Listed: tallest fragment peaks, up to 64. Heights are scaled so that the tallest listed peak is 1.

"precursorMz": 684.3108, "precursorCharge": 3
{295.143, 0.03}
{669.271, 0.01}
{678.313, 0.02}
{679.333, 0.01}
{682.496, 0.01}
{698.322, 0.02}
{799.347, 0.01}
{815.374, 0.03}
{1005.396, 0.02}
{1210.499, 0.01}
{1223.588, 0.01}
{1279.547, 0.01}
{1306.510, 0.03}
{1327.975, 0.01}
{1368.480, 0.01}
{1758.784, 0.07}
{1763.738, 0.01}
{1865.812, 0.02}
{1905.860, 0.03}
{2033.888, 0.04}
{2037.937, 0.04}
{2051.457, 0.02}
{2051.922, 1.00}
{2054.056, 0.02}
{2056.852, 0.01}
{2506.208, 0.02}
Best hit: no confident match
Measured neutral mass: 2049.911 Da

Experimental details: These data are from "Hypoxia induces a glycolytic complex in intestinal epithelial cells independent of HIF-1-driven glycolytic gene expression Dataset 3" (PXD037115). Organism(s): Homo sapiens. The digestion used trypsin. These spectra were measured on Q Exactive. Fragment m/z values are singly charged equivalents where a charge could be assigned, and as recorded otherwise.